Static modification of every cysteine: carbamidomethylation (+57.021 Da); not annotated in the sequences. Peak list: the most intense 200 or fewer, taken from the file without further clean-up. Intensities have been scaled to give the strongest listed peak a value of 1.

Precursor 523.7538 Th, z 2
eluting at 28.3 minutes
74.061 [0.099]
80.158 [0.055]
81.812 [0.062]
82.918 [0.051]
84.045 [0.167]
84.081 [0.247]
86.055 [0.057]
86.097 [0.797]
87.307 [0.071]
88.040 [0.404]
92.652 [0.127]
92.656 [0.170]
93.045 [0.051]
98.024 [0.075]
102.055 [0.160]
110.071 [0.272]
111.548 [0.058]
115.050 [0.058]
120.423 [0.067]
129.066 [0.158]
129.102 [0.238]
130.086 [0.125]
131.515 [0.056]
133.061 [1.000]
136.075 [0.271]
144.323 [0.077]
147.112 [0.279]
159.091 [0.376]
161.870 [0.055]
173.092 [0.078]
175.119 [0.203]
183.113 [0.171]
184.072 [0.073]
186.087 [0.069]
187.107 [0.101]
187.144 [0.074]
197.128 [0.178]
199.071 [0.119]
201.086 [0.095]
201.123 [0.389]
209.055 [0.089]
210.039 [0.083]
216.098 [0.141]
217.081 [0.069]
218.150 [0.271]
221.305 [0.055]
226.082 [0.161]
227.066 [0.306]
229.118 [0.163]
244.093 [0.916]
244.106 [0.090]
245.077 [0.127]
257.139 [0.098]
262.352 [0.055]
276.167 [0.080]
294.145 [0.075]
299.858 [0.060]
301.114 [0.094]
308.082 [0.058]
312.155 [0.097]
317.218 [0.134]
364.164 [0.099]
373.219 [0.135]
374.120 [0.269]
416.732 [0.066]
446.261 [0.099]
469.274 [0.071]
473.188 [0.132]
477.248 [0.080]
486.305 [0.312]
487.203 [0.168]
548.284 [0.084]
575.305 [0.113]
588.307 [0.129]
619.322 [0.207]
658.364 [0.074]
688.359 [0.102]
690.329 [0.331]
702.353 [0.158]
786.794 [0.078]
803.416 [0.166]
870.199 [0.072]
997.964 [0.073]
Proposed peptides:
- DQIDEEVAK (very strong)
Chemical formula: C43H71N11O19; Monoisotopic mass: 1045.4928 Da; Error: +0.3 ppm; Backbone bonds with an ion: 7 of 8; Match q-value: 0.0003; Organism: Sparus aurata; Observed mass: 1045.493 Da
Marked peaks:
imm E-18	84.05
imm K-17	84.08
imm L/I	86.10
a1	88.04
imm E	102.06
y1-18	129.10
y1-17	130.09
y1	147.11
y2-17	201.12
a2	216.10
y2	218.15
b2-18	226.08
b2-17	227.07
b2	244.09
y3	317.22
internal DEE	374.12
y4	446.26
internal DEEV	473.19
internal IDEE	487.20
y5	575.31
y6	690.33
y7	803.42

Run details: Sample: Sparus aurata. Experimental condition: material: skin mucus; treatment: hypoxia. Digestion was done with trypsin. The measurements were made on Q Exactive.